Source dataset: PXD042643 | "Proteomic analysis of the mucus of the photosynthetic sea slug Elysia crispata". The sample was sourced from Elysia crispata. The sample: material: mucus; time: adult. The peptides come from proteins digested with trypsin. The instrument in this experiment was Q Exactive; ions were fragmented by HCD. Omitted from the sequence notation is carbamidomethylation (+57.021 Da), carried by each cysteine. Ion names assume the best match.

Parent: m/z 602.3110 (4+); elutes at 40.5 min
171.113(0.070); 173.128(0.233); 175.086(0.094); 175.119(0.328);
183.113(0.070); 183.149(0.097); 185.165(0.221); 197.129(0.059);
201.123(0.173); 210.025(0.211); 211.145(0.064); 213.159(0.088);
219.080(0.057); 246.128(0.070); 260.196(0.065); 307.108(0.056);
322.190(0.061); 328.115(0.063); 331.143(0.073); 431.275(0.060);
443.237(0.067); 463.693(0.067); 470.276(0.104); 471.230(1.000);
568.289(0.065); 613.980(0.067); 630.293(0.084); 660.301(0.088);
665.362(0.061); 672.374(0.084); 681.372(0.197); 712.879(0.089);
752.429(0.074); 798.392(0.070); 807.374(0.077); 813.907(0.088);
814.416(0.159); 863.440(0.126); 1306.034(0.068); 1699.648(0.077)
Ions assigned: 175.119 -> y1 +R | 470.276 -> y4 +PPT | 712.879 -> y12++ | 813.907 -> y14++ +SD | 863.440 -> y15++ +V | 471.230 -> b4 | 568.289 -> b5 +P | 681.372 -> b6 +I | 443.237 -> a4 | 183.149 -> PI-CO internal | 185.165 -> IV-CO internal | 211.145 -> PI internal | 213.159 -> IV internal | 814.416 -> y14++ iso1
Hits:
1. RAENPIVSDLTGEFHNRPPTR | 90%
Mods: none; Molecular formula: C103H164N34O33; Monoisotopic mass: 2405.2200 Da; Intensity explained: 55%; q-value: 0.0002; Protein: dihydropyrimidinase (RRG08_008537, A0AAE0YDI7); Neutral mass: 2405.215 Da; Order not shown by the fragments: R1-N4, S8-D9, L10-R17, P18-T20